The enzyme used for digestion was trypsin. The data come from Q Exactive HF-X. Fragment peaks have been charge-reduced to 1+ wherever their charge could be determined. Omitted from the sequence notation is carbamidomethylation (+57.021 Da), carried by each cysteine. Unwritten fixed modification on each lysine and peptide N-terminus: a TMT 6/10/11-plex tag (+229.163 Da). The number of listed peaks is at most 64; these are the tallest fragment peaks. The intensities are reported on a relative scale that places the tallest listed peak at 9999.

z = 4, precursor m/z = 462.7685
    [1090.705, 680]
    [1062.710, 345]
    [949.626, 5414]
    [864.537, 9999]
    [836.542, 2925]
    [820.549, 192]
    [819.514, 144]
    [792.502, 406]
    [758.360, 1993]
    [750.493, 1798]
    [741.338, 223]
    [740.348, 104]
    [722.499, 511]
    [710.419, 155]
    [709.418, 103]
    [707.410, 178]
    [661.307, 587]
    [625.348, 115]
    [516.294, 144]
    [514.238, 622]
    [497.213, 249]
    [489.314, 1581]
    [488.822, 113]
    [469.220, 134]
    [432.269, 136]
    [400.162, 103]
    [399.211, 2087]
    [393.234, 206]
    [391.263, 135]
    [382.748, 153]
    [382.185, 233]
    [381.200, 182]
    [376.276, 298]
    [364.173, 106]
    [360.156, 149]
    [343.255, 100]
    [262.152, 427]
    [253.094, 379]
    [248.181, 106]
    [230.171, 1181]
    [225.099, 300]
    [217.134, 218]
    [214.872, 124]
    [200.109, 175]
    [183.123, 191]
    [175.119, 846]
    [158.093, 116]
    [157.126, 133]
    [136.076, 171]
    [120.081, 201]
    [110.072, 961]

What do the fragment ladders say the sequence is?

Since the precursor at m/z 462.7685 has charge 4+, its neutral mass is 1847.045 Da.

y series (read from the C-terminus; start 19.018, water plus a proton):
y1 175.119: +156.101 = R
y2 262.152: +87.033 = S
y3 399.211: +137.059 = H
y4 514.238: +115.027 = D
y5 661.307: +147.069 = F
y6 758.360: +97.053 = P
Subtracting the last y ion from MH+: 1089.69 = a gap, left open

Reading the b ions from the N-terminus, with a proton (1.007) as the start:
b1 393.234: +392.227 = Y with the terminal +229.16
b2 750.493: +357.259 = K(+229.16)
b3 864.537: +114.044 = N
b5 1090.705: +226.168 = tentatively L/I + L/I

Result: YKN<gap 226.168>PFDHSR, incomplete where a mass is shown.

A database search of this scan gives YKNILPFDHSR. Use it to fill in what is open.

IL accounts for the 226.168 gap (calc. 226.168).
Total: 1847.046 Da calculated, 1847.045 Da from the precursor.

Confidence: high
Assigned peaks:
b3 864.537
a3 836.542
y3 399.211
y6 758.360
b2 750.493
b4++ 489.314
cleaved tag 230.171
immonium H 110.072
y1 175.119
b5 1090.705
y4 514.238
y5 661.307
a2 722.499
y2 262.152
internal DH 253.094
a5 1062.710
internal HS 225.099
y4-NH3 497.213
y3-NH3 382.185
y6-NH3 741.338
b1 393.234
immonium F 120.081
y3-H2O 381.200
y3++ 200.109
immonium Y 136.076
internal PFD 360.156
y1-NH3 158.093
y6-H2O 740.348
internal FDH 400.162